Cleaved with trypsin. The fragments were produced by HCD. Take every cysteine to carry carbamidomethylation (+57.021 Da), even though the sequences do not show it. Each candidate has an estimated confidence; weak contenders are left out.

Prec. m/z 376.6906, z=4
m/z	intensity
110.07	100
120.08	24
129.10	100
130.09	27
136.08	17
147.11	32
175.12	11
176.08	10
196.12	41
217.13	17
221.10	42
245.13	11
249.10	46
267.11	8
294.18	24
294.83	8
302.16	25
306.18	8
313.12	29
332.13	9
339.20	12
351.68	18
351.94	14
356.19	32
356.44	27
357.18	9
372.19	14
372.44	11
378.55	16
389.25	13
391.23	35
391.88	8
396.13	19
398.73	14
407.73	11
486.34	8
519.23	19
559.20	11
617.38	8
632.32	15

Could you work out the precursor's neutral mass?
First m/z − 1.00728, then × 4: 1502.733 Da.

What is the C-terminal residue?
Lysine (K)

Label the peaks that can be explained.
- 147.11: y1 +K
- 294.18: y2 +F
- 391.23: y3 +P
- 196.12: y3^2
- 339.20: y6^2 +TGK
- 407.73: y7^2 +H
- 267.11: b2 +EH
- 129.10: y1-H2O
- 130.09: y1-NH3
- 398.73: y7-H2O^2
- 249.10: b2-H2O
- 396.13: b3-H2O
- 559.20: b4-H2O
- 372.19: precursor-H2O^4
- 217.13: int. PF-CO
- 245.13: int. PF
- 110.07: immonium H
- 120.08: immonium F
- 136.08: immonium Y
- 372.44: precursor-H2O^4 M+1

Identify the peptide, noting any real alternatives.
EHM(ox)YIHTGKPFK (99%)

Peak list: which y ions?
y1, y2, y3, y6 and y7.

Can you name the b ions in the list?
b2.